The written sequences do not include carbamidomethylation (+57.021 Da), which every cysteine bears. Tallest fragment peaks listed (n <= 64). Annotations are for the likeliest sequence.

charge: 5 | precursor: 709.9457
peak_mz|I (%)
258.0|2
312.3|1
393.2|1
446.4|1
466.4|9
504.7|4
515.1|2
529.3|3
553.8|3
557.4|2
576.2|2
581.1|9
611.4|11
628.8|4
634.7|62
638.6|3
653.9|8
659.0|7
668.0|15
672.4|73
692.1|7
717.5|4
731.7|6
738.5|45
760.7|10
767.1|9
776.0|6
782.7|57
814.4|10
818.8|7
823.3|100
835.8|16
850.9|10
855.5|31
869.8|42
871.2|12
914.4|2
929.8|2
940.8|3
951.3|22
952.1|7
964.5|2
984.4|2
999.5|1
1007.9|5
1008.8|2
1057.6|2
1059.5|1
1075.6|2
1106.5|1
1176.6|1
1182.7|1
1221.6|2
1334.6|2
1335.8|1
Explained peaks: y8++ (466.4), y16++ (835.8), y16+++ (557.4), y17++ (871.2), y17+++ (581.1), y18++ (951.3), y18+++ (634.7), y21+++ (738.5), y22+++ (776.0), b10++ (553.8), b11++ (611.4), b12 (1334.6), b12++ (668.0), b13++ (717.5), b14++ (767.1), b15++ (823.3), y19+++ or y12++ (672.4), y23+++ or b15-H2O++ (814.4), b12 isotope (1335.8)
ID: AGEYSDCHDADLVVICAGAAQKPGETRLDLVSK
Reliability: good
Competing matches: none in contention
Modified residues: only the fixed ones | Elemental formula: C149H241N43O53S2 | Calculated mass: 3544.6926 Da | Matched intensity: 63% | Backbone bonds with an ion: 9 of 32 | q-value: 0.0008 | Protein match: L-lactate dehydrogenase 1 (ldh1, A6QDL6) | Protein positions: 66-98 | Order not fixed by the main ion series: A1-A10, G18-E25, T26-K33

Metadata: organism=Staphylococcus aureus subsp. aureus str. Newman. The sample: strain: Newman; material: cells; medium: chemically defined medium without methionine; treatment: methionine addition after methionine deprivation; dose: 10 mM methionine. Proteins were subjected to digestion with trypsin. Fragment masses are of low resolution, good to about 0.5 m/z.